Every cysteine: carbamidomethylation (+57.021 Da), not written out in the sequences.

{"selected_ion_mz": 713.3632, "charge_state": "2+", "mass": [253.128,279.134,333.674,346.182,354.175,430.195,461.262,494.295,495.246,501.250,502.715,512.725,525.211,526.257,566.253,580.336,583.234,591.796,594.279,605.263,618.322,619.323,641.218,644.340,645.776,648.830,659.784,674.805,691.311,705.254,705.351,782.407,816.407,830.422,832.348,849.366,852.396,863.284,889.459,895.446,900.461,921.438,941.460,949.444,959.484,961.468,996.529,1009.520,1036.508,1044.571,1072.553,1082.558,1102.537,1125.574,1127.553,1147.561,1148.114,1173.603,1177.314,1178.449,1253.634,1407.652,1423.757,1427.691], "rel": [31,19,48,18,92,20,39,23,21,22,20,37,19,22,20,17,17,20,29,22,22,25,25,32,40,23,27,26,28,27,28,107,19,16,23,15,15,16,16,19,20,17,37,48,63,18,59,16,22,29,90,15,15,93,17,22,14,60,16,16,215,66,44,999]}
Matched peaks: 253.128 y2 +PH, 354.175 y3 +T, 580.336 y5 +LI, 782.407 y7 +DS, 996.529 y8 +K[hydroxyisobutyryl], 1125.574 y9 +E, 1253.634 y10 +Q, 430.195 b4, 959.484 b8, 1072.553 b9 +I, 1173.603 b10 +T, 618.322 y10-18^2+, 941.460 b8-18
Match: TAQEK[hydroxyisobutyryl]DSLITPH [high]
Theoretical neutral mass: 1424.7147 Da
Share of listed intensity explained: 29%
Bond coverage: 8 of 11
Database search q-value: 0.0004

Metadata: The sample originates from Mus musculus. The study asks whether protein lactylation drives the transition from acute kidney injury to chronic kidney disease in mice. Severe and moderate ischemic AKI models (35 or 25 min bilateral renal ischemia) were compared, and the lactylome of kidney tissue was profiled over time after injury. Experimental condition: material: kidney. Proteins were proteolysed with trypsin. Tandem mass spectra were obtained on timsTOF Pro. Multiply charged fragments may be listed at their singly charged m/z, since the data were charge-deconvoluted.